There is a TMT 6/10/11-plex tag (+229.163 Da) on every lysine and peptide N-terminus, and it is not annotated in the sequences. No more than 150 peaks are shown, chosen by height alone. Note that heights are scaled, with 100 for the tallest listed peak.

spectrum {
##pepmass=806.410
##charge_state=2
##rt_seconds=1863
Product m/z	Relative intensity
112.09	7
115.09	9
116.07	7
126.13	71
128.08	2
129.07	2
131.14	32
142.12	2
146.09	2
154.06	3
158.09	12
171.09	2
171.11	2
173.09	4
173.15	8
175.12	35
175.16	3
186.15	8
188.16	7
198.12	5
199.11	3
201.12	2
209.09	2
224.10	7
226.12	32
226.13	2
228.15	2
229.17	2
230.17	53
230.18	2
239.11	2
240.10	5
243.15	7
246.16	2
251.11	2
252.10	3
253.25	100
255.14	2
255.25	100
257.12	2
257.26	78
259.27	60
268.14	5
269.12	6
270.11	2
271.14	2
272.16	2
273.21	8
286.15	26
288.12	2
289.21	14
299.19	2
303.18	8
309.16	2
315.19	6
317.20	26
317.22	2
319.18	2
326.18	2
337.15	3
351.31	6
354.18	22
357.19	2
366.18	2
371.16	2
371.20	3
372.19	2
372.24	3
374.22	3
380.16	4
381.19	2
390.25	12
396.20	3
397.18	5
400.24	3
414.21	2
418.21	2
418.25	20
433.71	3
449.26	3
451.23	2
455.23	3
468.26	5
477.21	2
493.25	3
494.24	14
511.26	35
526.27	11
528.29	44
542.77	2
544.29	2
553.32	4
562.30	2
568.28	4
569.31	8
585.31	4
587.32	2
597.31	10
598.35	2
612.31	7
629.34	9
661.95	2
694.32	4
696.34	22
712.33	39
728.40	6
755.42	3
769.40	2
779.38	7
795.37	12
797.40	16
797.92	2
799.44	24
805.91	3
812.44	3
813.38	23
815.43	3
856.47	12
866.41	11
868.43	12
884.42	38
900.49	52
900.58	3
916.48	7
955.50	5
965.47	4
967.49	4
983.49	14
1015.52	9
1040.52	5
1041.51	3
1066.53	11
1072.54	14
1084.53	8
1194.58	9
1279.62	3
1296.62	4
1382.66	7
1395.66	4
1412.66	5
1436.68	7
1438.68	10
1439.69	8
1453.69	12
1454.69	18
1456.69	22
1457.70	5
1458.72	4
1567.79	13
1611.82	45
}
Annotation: -
Match: unknown
Precursor neutral mass: 1610.805 Da

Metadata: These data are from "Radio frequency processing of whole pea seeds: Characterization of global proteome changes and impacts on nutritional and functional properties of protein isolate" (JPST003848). The material is from Lathyrus oleraceus subsp. oleraceus. Conditions of this sample: material: seed protein isolate. The proteins had been digested by trypsin. Mass spectrometer: Q Exactive.